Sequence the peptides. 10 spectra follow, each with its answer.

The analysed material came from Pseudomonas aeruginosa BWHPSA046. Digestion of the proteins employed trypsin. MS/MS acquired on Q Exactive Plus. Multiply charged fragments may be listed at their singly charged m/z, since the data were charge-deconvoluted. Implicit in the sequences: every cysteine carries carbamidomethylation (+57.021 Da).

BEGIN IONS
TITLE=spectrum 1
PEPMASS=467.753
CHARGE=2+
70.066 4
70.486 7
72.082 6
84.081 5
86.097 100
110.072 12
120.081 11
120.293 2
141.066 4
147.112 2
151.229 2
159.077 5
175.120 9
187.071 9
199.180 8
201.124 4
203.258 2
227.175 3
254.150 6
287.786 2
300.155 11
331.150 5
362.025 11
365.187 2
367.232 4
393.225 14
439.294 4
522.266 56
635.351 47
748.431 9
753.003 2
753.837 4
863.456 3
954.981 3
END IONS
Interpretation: ADLLEAFR (very strong, 99%)
Monoisotopic mass: 933.4920 Da
Precursor neutral mass: 933.491 Da
Annotation: 175.120 is y1, 393.225 is y3, 522.266 is y4, 635.351 is y5, 748.431 is y6, 863.456 is y7, 187.071 is b2, 300.155 is b3, 159.077 is a2, 199.180 is LL-28 internal, 227.175 is LL internal, 86.097 is immonium L/I, 120.081 is immonium F

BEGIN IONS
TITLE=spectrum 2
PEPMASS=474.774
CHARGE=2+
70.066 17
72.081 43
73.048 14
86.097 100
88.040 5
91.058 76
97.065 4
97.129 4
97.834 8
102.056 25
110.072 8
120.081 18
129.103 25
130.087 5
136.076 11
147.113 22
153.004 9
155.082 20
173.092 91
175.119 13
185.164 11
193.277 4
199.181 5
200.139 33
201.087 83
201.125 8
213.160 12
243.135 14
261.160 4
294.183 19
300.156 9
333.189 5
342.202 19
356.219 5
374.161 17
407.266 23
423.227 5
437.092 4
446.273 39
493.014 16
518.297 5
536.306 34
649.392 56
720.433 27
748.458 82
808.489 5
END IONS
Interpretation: AEVIELFK (very strong, 99%)
Monoisotopic mass: 947.5328 Da
Protein's organism: Pseudomonas aeruginosa
Precursor neutral mass: 947.533 Da
Annotation: 147.113 is y1, 294.183 is y2, 407.266 is y3, 536.306 is y4, 649.392 is y5, 748.458 is y6, 201.087 is b2, 300.156 is b3, 129.103 is y1-18, 130.087 is y1-17, 518.297 is y4-18, 173.092 is a2, 185.164 is VI-28 internal, 213.160 is VI internal, 243.135 is IE internal, 261.160 is LF internal, 342.202 is EVI internal, 356.219 is IEL internal, 72.081 is immonium V, 86.097 is immonium L/I, 102.056 is immonium E, 120.081 is immonium F

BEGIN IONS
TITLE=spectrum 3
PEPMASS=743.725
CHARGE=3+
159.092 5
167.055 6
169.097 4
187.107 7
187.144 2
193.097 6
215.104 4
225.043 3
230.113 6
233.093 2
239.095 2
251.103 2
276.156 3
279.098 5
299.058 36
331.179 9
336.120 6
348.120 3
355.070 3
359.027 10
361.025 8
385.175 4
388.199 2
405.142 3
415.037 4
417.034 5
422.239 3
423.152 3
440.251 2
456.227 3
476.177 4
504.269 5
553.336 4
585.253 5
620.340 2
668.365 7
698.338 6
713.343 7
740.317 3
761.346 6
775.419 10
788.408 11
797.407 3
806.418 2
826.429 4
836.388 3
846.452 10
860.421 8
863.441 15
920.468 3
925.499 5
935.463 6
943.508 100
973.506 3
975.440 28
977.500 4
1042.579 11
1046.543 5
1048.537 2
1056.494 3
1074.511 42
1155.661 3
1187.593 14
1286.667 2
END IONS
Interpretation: DVFKPGSDEVIVPAGTLIDEK (strong, 90%)
Monoisotopic mass: 2228.1576 Da
Protein's organism: Pseudomonas aeruginosa
Precursor neutral mass: 2228.153 Da
Annotation: 276.156 is y2, 504.269 is y4, 775.419 is y7, 846.452 is y8, 943.508 is y9, 1042.579 is y10, 1155.661 is y11, 215.104 is b2, 975.440 is b9, 1074.511 is b10, 1187.593 is b11, 1286.667 is b12, 977.500 is b19^2, 925.499 is y9-18, 1056.494 is b10-18, 187.107 is a2, 169.097 is PA internal, 230.113 is AGT internal, 440.251 is PAGTL internal, 553.336 is PAGTLI internal, 585.253 is PGSDEV internal

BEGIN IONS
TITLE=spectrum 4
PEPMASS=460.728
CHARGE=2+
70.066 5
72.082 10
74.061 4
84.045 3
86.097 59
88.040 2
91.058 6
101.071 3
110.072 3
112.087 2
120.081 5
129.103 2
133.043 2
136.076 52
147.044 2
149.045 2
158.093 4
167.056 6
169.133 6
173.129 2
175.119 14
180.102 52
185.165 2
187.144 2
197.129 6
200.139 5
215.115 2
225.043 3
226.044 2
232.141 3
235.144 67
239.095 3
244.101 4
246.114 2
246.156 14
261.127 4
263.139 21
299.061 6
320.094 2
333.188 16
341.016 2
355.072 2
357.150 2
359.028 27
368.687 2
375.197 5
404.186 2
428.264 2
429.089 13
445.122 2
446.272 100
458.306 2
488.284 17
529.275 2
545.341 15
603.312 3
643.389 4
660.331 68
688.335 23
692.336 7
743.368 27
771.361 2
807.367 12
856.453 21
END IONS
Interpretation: LM(ox)GDLEAR (very strong, 99%)
Monoisotopic mass: 919.4433 Da
Protein's organism: Pseudomonas aeruginosa
Precursor neutral mass: 919.441 Da
Annotation: 175.119 is y1, 246.156 is y2, 375.197 is y3, 488.284 is y4, 603.312 is y5, 660.331 is y6, 807.367 is y7, 404.186 is y7^2, 261.127 is b2, 158.093 is y1-17, 743.368 is y7-64, 197.129 is b2-64, 320.094 is M(ox)GD internal, 84.045 is immonium E-18, 86.097 is immonium L/I, 88.040 is immonium D, 112.087 is immonium R-17

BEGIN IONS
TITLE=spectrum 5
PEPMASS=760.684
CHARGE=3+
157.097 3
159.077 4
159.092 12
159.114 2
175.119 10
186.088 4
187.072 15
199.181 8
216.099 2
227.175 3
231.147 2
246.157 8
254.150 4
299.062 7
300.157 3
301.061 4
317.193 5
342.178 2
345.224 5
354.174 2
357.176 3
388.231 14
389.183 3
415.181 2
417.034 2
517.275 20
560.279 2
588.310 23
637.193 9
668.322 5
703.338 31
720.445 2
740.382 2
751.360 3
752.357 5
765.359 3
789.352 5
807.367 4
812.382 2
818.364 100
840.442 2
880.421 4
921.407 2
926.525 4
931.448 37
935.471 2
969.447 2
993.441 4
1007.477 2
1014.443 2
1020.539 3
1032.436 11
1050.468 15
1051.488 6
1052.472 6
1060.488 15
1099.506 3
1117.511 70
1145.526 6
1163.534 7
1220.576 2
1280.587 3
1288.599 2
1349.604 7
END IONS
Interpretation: GVGQSAGSYGEGIGEIDDAEAAAR (very strong, 99%)
Monoisotopic mass: 2279.0302 Da
Precursor neutral mass: 2279.030 Da
Annotation: 175.119 is y1, 246.157 is y2, 317.193 is y3, 388.231 is y4, 517.275 is y5, 588.310 is y6, 703.338 is y7, 818.364 is y8, 931.448 is y9, 1060.488 is y10, 1117.511 is y11, 157.097 is b2, 342.178 is b4, 807.367 is b9, 993.441 is b11, 1163.534 is b13, 1349.604 is b15, 1099.506 is y11-18, 789.352 is b9-18, 1032.436 is b12-18, 1145.526 is b13-18, 159.077 is SA internal, 186.088 is GQ internal, 187.072 is GE internal, 216.099 is QS internal, 300.157 is EGI internal, 357.176 is GEGI internal, 415.181 is GEID internal

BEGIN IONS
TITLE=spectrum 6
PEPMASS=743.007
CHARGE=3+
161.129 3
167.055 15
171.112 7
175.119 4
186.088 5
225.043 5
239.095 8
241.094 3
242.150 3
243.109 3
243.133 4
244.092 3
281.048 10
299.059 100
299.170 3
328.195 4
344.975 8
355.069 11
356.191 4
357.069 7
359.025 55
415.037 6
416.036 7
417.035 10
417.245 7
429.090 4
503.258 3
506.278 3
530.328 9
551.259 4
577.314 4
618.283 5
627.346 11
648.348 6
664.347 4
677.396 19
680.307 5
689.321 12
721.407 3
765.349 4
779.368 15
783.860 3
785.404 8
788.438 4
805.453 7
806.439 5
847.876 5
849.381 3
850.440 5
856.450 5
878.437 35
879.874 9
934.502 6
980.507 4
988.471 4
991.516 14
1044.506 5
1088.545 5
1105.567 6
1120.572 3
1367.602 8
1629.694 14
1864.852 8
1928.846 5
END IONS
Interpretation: IGQGIEFDYCCVHAALAM(ox)R (strong, 90%)
Monoisotopic mass: 2226.0020 Da
Protein's organism: Pseudomonas aeruginosa
Precursor neutral mass: 2225.999 Da
Annotation: 175.119 is y1, 506.278 is y4, 577.314 is y5, 648.348 is y6, 785.404 is y7, 1044.506 is y9, 1367.602 is y11, 1629.694 is y13, 879.874 is y14^2, 1928.846 is y16, 171.112 is b2, 299.170 is b3, 356.191 is b4, 721.407 is y7-64, 980.507 is y9-64, 847.876 is y14-64^2, 1864.852 is y16-64, 328.195 is a4

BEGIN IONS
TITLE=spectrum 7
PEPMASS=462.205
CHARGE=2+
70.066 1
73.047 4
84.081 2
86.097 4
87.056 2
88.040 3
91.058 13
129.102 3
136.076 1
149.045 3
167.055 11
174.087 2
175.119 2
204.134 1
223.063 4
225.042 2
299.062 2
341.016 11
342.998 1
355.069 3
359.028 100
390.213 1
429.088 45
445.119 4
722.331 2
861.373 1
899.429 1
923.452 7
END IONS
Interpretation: NSGQM(ox)WGK (strong, 90%)
Monoisotopic mass: 922.3967 Da
Precursor neutral mass: 922.395 Da
Annotation: 204.134 is y2, 390.213 is y3, 722.331 is y6, 129.102 is y1-18, 87.056 is a1, 174.087 is a2, 84.081 is immonium K-17

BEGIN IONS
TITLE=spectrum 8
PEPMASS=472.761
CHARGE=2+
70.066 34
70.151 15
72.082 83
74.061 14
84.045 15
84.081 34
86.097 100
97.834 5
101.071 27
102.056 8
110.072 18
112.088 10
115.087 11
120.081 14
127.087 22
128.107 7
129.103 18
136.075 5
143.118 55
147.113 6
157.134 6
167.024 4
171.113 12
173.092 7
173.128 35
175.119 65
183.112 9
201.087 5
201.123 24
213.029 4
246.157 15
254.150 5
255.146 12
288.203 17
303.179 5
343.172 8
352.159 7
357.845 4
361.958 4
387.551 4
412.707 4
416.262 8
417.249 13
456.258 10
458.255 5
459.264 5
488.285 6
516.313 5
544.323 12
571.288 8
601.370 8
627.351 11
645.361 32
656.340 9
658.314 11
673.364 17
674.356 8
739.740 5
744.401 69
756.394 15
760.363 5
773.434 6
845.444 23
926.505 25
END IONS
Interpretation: VTAEQLQR (very strong, 99%)
Monoisotopic mass: 943.5087 Da
Precursor neutral mass: 943.507 Da
Annotation: 175.119 is y1, 303.179 is y2, 416.262 is y3, 544.323 is y4, 673.364 is y5, 744.401 is y6, 845.444 is y7, 201.123 is b2, 656.340 is y5-17, 183.112 is b2-18, 254.150 is b3-18, 173.128 is a2, 173.092 is TA internal, 201.087 is AE internal, 72.082 is immonium V, 74.061 is immonium T, 84.045 is immonium E-18, 86.097 is immonium L/I, 101.071 is immonium Q, 102.056 is immonium E, 112.088 is immonium R-17

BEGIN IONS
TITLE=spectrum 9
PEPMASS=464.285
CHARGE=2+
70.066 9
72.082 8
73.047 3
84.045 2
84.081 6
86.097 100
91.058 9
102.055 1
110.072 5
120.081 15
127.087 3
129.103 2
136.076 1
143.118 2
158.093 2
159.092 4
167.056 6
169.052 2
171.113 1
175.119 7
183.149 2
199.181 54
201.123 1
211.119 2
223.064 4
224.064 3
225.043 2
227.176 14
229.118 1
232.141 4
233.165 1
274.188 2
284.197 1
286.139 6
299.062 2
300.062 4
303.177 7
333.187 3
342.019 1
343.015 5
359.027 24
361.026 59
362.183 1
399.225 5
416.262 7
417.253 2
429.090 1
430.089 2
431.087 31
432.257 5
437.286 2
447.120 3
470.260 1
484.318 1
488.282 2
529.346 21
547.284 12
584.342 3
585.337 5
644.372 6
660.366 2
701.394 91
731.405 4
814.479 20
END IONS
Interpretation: LLGDLLAGR (very strong, 99%)
Monoisotopic mass: 926.5549 Da
Precursor neutral mass: 926.555 Da
Annotation: 175.119 is y1, 232.141 is y2, 303.177 is y3, 416.262 is y4, 529.346 is y5, 644.372 is y6, 701.394 is y7, 814.479 is y8, 227.176 is b2, 284.197 is b3, 399.225 is b4, 158.093 is y1-17, 199.181 is a2, 143.118 is LG-28 internal, 171.113 is LG internal, 201.123 is DL-28 internal, 229.118 is DL internal, 286.139 is LGD internal, 86.097 is immonium L/I

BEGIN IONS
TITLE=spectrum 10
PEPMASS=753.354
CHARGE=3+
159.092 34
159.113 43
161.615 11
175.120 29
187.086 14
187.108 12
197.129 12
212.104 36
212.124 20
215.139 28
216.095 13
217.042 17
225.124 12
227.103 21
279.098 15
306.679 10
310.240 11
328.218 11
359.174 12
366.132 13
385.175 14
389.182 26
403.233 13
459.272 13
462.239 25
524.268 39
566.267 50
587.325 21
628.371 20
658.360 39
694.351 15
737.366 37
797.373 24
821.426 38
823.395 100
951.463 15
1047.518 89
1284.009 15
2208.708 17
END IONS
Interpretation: ELEDPNVWNNPEYAQNLGR (strong, 90%)
Monoisotopic mass: 2257.0400 Da
Protein's organism: Pseudomonas aeruginosa
Precursor neutral mass: 2257.040 Da
Annotation: 175.120 is y1, 459.272 is y4, 587.325 is y5, 658.360 is y6, 821.426 is y7, 1047.518 is y9, 524.268 is y9^2, 797.373 is b7, 225.124 is b2-18, 215.139 is a2, 159.092 is immonium W